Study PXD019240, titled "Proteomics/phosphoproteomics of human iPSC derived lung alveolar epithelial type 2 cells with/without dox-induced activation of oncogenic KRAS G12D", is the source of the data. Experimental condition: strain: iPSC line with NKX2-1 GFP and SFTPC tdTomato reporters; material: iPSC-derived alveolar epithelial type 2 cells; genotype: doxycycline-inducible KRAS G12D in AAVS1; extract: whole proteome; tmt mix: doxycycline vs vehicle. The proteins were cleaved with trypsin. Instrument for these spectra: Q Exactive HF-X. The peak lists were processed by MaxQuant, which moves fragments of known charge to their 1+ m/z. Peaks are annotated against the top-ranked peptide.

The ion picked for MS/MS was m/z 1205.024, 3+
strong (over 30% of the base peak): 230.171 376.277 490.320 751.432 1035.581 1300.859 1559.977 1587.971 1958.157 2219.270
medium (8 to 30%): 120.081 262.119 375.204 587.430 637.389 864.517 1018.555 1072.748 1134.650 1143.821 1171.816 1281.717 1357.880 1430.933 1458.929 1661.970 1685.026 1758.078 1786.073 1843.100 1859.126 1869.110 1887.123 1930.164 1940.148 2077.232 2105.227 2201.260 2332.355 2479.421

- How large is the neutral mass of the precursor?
  3612.050 Da; that is (m/z − 1.00728) times 3.

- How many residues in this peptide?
  24 residues.

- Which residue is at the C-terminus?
  Lysine, i.e. K.

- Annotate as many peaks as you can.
  230.171: cleaved tag | 1587.971: b8 | 2219.270: b14 | 1035.581: y7 | 1300.859: b5 | 1958.157: b12 | 376.277: y1 | 751.432: y4 | 490.320: y2 | 1559.977: a8 | 1134.650: y8 | 1887.123: b11 | 637.389: y3 | 2332.355: b15 | 2105.227: b13 | 1281.717: y9 | 1869.110: b11-H2O | 1458.929: b7 | 1940.148: b12-H2O | 1786.073: b10 | 864.517: y5 | 1171.816: b4 | 1072.748: b3 | 120.081: F immonium | 2479.421: b16 | 1859.126: a11 | 1685.026: b9 | 2201.260: b14-H2O | 1430.933: a7 | 587.430: b1 | 2077.232: a13 | 1930.164: a12 | 1143.821: a4 | 1018.555: y7-NH3 | 1357.880: b6 | 1758.078: a10 | 262.119: internal FN | 375.204: internal FNL

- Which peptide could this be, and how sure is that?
  [+229.1629]-K[+229.1629]QK[+229.1629]VEGTEPTTAFNLFVGNLNFNK[+229.1629]
Posterior probability: 99%

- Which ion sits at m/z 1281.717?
  mz=1281.717; ion=y9; description=the last 9 residues (FVGNLNFNK), charge 1+

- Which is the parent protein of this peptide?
  Nucleolin (NCL, P19338), residues 295 to 318.

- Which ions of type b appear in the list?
  b1, b3, b4, b5, b6, b7, b8, b9, b10, b11, b12, b13, b14, b15 and b16.